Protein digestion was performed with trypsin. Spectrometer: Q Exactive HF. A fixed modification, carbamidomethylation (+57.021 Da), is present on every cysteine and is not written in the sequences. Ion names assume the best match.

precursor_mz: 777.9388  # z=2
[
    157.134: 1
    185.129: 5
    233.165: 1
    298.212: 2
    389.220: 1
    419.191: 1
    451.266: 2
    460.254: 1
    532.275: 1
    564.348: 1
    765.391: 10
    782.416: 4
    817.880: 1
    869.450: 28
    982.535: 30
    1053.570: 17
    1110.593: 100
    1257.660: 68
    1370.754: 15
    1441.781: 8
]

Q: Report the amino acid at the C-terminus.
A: Arginine [R].

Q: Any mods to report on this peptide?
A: Yes. Modification entry: dioxidation on W9.

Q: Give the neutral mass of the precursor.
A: The calculation (m/z − 1.00728) × 2 returns 1553.863 Da.

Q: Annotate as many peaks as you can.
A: 451.266 (y3), 564.348 (y4), 782.416 (y5), 869.450 (y6), 982.535 (y7), 1053.570 (y8), 1110.593 (y9), 1257.660 (y10), 1370.754 (y11), 1441.781 (y12), 185.129 (b2), 298.212 (b3), 765.391 (y5-NH3), 157.134 (a2), 389.220 (int. ALFG), 419.191 (int. LSW(diox)), 532.275 (int. LSW(diox)I)

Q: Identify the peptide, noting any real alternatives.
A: IALFGALSW(diox)ILYR (90%)

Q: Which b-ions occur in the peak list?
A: b2 and b3.